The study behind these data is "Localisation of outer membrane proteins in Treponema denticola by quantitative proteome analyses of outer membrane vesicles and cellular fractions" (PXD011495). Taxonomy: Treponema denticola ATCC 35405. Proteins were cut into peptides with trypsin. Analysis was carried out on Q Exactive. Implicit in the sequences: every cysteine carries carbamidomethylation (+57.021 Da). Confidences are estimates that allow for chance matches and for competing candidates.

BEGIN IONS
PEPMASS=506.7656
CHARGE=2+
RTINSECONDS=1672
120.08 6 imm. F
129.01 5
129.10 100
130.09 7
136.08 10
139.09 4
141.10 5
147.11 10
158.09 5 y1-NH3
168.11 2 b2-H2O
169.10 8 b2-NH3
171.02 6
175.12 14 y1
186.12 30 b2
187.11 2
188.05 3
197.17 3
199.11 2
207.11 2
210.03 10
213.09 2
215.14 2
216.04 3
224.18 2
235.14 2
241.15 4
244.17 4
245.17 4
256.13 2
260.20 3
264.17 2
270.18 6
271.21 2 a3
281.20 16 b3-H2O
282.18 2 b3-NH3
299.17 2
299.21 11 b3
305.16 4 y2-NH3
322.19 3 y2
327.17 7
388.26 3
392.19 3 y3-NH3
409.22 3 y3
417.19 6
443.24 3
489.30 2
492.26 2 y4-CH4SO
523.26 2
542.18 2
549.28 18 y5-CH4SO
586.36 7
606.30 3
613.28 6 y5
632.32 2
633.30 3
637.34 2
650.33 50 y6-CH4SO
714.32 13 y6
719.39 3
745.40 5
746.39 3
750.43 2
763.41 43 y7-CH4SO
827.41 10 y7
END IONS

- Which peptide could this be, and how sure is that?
  GKLTGM[+15.9949]SFR 0.99

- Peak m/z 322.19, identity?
  At m/z 322.19 the ion is y2, which denotes the last 2 residues (FR), charge 1+.

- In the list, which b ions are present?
  b2 and b3.

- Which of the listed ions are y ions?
  y1, y2, y3, y5, y6 and y7.